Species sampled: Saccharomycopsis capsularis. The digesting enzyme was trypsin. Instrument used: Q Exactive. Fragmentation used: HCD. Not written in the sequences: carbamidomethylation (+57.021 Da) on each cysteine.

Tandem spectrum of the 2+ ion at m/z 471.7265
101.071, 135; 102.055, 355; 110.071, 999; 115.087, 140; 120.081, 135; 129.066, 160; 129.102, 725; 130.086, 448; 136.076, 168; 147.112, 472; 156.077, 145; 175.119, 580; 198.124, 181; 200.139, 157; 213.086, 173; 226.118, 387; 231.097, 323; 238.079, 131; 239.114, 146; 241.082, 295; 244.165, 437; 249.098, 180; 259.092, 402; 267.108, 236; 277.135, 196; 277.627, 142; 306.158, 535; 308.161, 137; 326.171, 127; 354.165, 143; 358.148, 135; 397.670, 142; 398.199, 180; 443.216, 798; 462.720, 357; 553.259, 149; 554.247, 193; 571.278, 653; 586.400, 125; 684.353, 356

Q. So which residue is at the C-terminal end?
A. Arginine (R)

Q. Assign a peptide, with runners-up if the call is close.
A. EEIQHMR
Probability correct: 98%

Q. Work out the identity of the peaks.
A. 101.071 is Q immonium, 102.055 is a1, 110.071 is H immonium, 175.119 is y1, 231.097 is a2, 241.082 is b2-H2O, 259.092 is b2, 277.627 is y4-NH3^2, 306.158 is y2, 354.165 is b3-H2O, 398.199 is y6-H2O^2, 443.216 is y3, 462.720 is precursor-H2O^2, 554.247 is y4-NH3, 571.278 is y4, 684.353 is y5

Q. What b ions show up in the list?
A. b2.